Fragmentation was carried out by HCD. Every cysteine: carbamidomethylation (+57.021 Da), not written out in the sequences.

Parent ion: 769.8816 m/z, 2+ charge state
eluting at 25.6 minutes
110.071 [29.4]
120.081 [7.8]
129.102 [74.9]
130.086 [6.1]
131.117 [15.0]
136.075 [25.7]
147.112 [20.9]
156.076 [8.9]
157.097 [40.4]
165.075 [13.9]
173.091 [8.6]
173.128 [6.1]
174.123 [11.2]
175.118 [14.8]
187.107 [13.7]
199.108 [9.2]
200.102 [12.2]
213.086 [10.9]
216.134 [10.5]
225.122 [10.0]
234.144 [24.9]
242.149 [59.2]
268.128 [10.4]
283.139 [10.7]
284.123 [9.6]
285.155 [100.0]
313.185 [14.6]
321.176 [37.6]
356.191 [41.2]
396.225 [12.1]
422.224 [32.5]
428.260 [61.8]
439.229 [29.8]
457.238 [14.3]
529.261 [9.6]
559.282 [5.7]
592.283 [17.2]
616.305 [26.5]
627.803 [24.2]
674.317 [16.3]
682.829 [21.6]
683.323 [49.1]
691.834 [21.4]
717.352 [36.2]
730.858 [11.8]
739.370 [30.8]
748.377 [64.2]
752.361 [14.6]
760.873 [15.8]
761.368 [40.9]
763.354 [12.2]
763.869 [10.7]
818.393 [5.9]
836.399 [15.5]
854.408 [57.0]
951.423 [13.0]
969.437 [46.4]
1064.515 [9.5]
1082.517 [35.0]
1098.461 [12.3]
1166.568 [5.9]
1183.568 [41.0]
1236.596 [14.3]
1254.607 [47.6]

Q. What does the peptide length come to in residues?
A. The peptide has 14 residues.

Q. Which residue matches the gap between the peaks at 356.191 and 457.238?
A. The residue matching the gap of 101.047 is threonine (T), residue mass 101.048.

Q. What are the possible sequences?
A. [+43.0058]-LQATLDHTGHTSSK
Est. probability: 99%

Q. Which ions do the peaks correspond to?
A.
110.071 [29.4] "immonium H"
120.081 [7.8] "n/a"
129.102 [74.9] "a1"
130.086 [6.1] "y1-NH3"
131.117 [15.0] "n/a"
136.075 [25.7] "n/a"
147.112 [20.9] "y1"
156.076 [8.9] "n/a"
157.097 [40.4] "b1"
165.075 [13.9] "n/a"
173.091 [8.6] "AT internal"
173.128 [6.1] "n/a"
174.123 [11.2] "n/a"
175.118 [14.8] "n/a"
187.107 [13.7] "n/a"
199.108 [9.2] "n/a"
200.102 [12.2] "QA internal"
213.086 [10.9] "n/a"
216.134 [10.5] "y2-H2O"
225.122 [10.0] "n/a"
234.144 [24.9] "y2"
242.149 [59.2] "n/a"
268.128 [10.4] "b2-NH3"
283.139 [10.7] "n/a"
284.123 [9.6] "n/a"
285.155 [100.0] "b2"
313.185 [14.6] "n/a"
321.176 [37.6] "y3"
356.191 [41.2] "b3"
396.225 [12.1] "n/a"
422.224 [32.5] "y4"
428.260 [61.8] "n/a"
439.229 [29.8] "b4-H2O"
457.238 [14.3] "b4"
529.261 [9.6] "n/a"
559.282 [5.7] "y5"
592.283 [17.2] "y11(2+)"
616.305 [26.5] "y6"
627.803 [24.2] "y12(2+)"
674.317 [16.3] "n/a"
682.829 [21.6] "y13-H2O(2+)"
683.323 [49.1] "y13-NH3(2+)"
691.834 [21.4] "y13(2+)"
717.352 [36.2] "y7"
730.858 [11.8] "n/a"
739.370 [30.8] "n/a"
748.377 [64.2] "n/a"
752.361 [14.6] "n/a"
760.873 [15.8] "precursor-H2O(2+)"
761.368 [40.9] "precursor-NH3(2+)"
763.354 [12.2] "n/a"
763.869 [10.7] "n/a"
818.393 [5.9] "n/a"
836.399 [15.5] "y8-H2O"
854.408 [57.0] "y8"
951.423 [13.0] "y9-H2O"
969.437 [46.4] "y9"
1064.515 [9.5] "y10-H2O"
1082.517 [35.0] "y10"
1098.461 [12.3] "n/a"
1166.568 [5.9] "n/a"
1183.568 [41.0] "y11"
1236.596 [14.3] "y12-H2O"
1254.607 [47.6] "y12"

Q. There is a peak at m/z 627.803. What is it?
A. Identity of m/z 627.803: y12(2+) - the last 12 residues (ATLDHTGHTSSK), charge 2+.